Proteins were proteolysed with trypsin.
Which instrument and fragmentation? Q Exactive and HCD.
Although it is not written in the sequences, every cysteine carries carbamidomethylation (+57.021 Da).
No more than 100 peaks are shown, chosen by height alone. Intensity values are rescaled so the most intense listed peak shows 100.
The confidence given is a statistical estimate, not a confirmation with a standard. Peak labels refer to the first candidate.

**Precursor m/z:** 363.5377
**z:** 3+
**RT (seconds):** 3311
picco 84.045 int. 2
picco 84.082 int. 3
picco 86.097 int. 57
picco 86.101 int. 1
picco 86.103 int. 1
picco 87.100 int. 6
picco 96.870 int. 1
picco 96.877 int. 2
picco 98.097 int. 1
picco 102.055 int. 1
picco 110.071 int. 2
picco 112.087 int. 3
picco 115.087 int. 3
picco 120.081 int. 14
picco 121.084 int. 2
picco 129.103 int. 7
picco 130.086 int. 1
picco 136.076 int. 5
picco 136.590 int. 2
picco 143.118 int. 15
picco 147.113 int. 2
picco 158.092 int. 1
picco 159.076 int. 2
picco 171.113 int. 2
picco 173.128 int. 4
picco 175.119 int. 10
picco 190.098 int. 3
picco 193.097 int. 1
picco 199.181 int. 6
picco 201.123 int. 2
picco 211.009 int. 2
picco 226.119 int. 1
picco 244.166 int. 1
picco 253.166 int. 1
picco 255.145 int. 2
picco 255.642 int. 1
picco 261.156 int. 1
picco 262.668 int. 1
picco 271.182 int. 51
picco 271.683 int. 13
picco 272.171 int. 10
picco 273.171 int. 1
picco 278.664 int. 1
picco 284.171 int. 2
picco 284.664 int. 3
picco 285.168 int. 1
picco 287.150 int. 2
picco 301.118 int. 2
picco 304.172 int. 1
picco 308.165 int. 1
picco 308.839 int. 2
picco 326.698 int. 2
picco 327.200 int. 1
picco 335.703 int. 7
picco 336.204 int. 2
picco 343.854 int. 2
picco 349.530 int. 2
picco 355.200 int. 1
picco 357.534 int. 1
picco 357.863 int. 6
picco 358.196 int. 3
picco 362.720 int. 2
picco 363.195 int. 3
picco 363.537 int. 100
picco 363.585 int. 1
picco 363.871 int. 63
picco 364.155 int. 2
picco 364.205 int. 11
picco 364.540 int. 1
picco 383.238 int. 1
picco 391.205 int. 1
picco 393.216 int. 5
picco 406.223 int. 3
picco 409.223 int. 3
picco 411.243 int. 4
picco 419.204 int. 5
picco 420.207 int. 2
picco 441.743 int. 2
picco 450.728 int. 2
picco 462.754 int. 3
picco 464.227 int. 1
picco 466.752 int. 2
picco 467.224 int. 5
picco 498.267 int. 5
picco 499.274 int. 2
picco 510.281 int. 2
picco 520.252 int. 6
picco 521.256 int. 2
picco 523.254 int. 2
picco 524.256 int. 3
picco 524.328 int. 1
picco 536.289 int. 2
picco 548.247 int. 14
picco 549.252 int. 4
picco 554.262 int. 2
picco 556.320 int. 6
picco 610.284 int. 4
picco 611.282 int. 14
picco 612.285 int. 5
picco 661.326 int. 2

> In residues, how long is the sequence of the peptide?
The peptide is 8 residues long.

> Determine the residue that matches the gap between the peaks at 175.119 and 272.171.
The peaks are 97.052 apart, matching proline (P) with residue mass 97.053.

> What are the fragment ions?
ion	m/z
y1	175.12
y2	272.17
y2²⁺	136.59
y4²⁺	271.18
y5²⁺	335.70
y6²⁺	393.22
b2	304.17
b3	419.20
b4	548.25
b5	661.33
b6²⁺	409.22
y1-NH3	158.09
y2-NH3	255.15
y3-NH3	411.24
y4-NH3	524.33
y4-NH3²⁺	262.67
y5-H2O²⁺	326.70
y7-NH3²⁺	462.75
b2-NH3	287.15
a3	391.21
a4	520.25
p-H2O³⁺	357.53
p-NH3³⁺	357.86
p³⁺	363.54
imm. E-H2O	84.05
imm. L/I	86.10
imm. E	102.06
imm. R-NH3	112.09
imm. F	120.08
imm. L/I 13C	87.10
imm. F 13C	121.08
y4²⁺ 13C	271.68
y2 13C	273.17
y5-H2O²⁺ 13C	327.20
y5²⁺ 13C	336.20
p-NH3³⁺ 13C	358.20
p³⁺ 13C	363.87
p³⁺ 13C2	364.21
p³⁺ 13C3	364.54
b3 13C	420.21
a4 13C	521.26
b4 13C	549.25

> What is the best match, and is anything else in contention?
FRDEIRPR (99%)

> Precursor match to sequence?
The computed m/z is 363.5368; the error is therefore +2.4 ppm.